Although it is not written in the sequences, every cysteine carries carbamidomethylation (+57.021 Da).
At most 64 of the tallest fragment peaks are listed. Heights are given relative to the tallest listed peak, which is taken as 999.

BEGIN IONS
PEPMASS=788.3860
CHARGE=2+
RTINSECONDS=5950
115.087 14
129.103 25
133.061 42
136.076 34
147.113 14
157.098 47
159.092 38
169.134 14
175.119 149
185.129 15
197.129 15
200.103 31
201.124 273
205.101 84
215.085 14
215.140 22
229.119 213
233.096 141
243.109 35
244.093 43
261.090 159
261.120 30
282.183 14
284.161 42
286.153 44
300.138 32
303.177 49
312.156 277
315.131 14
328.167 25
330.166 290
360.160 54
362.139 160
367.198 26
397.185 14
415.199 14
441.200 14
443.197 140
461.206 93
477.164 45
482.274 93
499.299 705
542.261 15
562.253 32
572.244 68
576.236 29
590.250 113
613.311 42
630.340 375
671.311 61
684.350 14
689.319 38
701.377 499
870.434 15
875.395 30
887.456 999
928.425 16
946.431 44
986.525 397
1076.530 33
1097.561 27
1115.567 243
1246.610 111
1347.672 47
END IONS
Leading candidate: DLTMEVWAMPVQR (0.99)
Modifications: none; Mass error: -0.7 ppm; Share of listed intensity explained: 91%; From protein: Extracellular solute-binding protein, family 5 (Pden_1671, A1B2M4); Protein's organism: Paracoccus denitrificans; Precursor neutral mass: 1574.757 Da; Order not fixed by the main ion series: D1-L2, P10-V11
Ion assignments: y(1) (175.119) | y(2) (303.177) | y(4) (499.299) | y(5) (630.340) | y(6) (701.377) | y(7) (887.456) | y(8) (986.525) | y(9) (1115.567) | y(10) (1246.610) | b(2) (229.119) | b(3) (330.166) | b(4) (461.206) | b(5) (590.250) | b(6) (689.319) | b(7) (875.395) | b(8) (946.431) | y(2)-NH3 (286.153) | y(4)-NH3 (482.274) | y(5)-NH3 (613.311) | y(6)-NH3 (684.350) | y(7)-NH3 (870.434) | y(9)-H2O (1097.561) | b(3)-H2O (312.156) | b(4)-H2O (443.197) | b(5)-H2O (572.244) | b(6)-H2O (671.311) | b(8)-H2O (928.425) | a(2) (201.124) | a(5) (562.253) | int PV-CO (169.134) | int PV (197.129) | int TM-CO (205.101) | int TM-H2O (215.085) | int LT (215.140) | int TM (233.096) | int ME (261.090) | int AMP (300.138) | int MPV (328.167) | int MEV (360.160) | int TME (362.139) | int EVW-H2O (397.185) | int EVW (415.199) | imm(W) (159.092)

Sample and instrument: Organism(s): Paracoccus denitrificans PD1222. The study asks how marine Proteobacteria assimilate glyoxylate derived from glycolate, and proposes the β-hydroxyaspartate cycle. The proteome of Paracoccus denitrificans grown on glycolate was compared with growth on succinate, with four replicate cultures per carbon source. Recorded for this sample: strain: PD1222; material: cells; time: mid-exponential phase; extract: SDS lysate, tryptic peptides (SP3). Protease: trypsin. Instrument for these spectra: Q Exactive.